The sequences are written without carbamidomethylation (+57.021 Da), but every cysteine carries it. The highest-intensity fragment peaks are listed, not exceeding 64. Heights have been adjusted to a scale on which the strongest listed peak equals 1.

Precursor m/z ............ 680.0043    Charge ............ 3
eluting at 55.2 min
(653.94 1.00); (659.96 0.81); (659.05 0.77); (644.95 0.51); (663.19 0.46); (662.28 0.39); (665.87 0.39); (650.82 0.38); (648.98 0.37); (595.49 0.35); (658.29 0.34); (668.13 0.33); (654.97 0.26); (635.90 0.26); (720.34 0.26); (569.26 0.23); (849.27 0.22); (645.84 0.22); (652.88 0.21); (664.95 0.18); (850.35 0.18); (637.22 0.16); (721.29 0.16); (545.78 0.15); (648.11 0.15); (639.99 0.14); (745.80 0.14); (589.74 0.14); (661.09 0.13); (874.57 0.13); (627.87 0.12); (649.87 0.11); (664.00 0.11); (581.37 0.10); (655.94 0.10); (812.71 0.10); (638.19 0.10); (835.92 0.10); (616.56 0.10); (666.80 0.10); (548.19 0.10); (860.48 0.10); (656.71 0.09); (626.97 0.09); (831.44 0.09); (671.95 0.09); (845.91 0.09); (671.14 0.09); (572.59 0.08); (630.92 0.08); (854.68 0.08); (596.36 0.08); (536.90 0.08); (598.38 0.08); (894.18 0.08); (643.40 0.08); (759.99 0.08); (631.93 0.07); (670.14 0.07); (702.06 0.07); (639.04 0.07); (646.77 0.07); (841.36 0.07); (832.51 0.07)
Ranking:
  Q(+0.98)KGADFLVTEVEN(+0.98)GGSLGSK, 50%
Interpreted peaks: 545.78 = b10^2, 548.19 = y6, 589.74 = y12^2, 595.49 = b11^2, 648.11 = b6, 659.96 = b12^2, 720.34 = y8, 745.80 = b14^2, 849.27 = y9, 860.48 = b8, 874.57 = b17^2

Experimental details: Peptides were generated by digestion with trypsin. Tandem mass spectra were obtained by CID. MS2 resolution: low (0.5 m/z tolerance).